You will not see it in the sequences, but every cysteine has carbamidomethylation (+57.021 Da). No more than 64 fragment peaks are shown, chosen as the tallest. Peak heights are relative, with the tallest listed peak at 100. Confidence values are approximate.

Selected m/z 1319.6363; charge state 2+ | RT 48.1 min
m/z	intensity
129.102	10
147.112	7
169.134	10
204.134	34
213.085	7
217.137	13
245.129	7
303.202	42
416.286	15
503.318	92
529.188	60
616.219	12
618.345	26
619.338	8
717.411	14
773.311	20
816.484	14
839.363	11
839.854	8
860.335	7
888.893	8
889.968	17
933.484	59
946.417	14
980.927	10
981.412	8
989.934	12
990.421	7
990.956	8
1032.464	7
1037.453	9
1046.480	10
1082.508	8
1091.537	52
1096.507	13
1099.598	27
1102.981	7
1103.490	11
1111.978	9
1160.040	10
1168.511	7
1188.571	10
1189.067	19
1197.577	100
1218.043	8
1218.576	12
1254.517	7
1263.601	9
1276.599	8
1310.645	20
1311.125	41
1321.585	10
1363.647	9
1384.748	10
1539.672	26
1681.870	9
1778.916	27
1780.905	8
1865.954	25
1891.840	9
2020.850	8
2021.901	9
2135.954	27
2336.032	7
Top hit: IMPDSNDSPPAEREPGEVVDSLVGK
Conf.: high, 99%
Other candidates: -
Modifications: none | Chemical formula: C111H180N30O42S | Monoisotopic mass: 2637.2592 Da | Precursor mass error: -0.4 ppm | Share of listed intensity explained: 76% | Cleavages seen: 15 of 24 | From protein: Spindlin-1 (SPIN1, Q9Y657) | Organism: Homo sapiens | Neutral mass: 2637.258 Da | Order taken from the database: I1-M2, P3-D4, S5-D7, P10-E12, R13-E14, P15-E17
Assignments:
129.102	10	y1-H2O
147.112	7	y1
169.134	10	?
204.134	34	y2
213.085	7	int PD
217.137	13	a2
245.129	7	b2
303.202	42	y3
416.286	15	y4
503.318	92	y5
529.188	60	int PDSND
616.219	12	int PDSNDS
618.345	26	y6
619.338	8	?
717.411	14	y7
773.311	20	b7
816.484	14	y8
839.363	11	?
839.854	8	?
860.335	7	b8
888.893	8	?
889.968	17	y17++
933.484	59	y18++
946.417	14	?
980.927	10	?
981.412	8	?
989.934	12	?
990.421	7	?
990.956	8	?
1032.464	7	?
1037.453	9	?
1046.480	10	?
1082.508	8	?
1091.537	52	y21++
1096.507	13	?
1099.598	27	y11
1102.981	7	b21-H2O++
1103.490	11	b21-NH3++
1111.978	9	?
1160.040	10	?
1168.511	7	?
1188.571	10	y23-H2O++
1189.067	19	y23-NH3++
1197.577	100	y23++
1218.043	8	?
1218.576	12	?
1254.517	7	b12
1263.601	9	?
1276.599	8	?
1310.645	20	parent-H2O++
1311.125	41	parent-NH3++
1321.585	10	?
1363.647	9	?
1384.748	10	y13
1539.672	26	b14
1681.870	9	y16
1778.916	27	y17
1780.905	8	?
1865.954	25	y18
1891.840	9	?
2020.850	8	?
2021.901	9	?
2135.954	27	b20
2336.032	7	?

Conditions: The analysed material came from Homo sapiens. For digestion, trypsin was used. MS/MS fragmentation: HCD.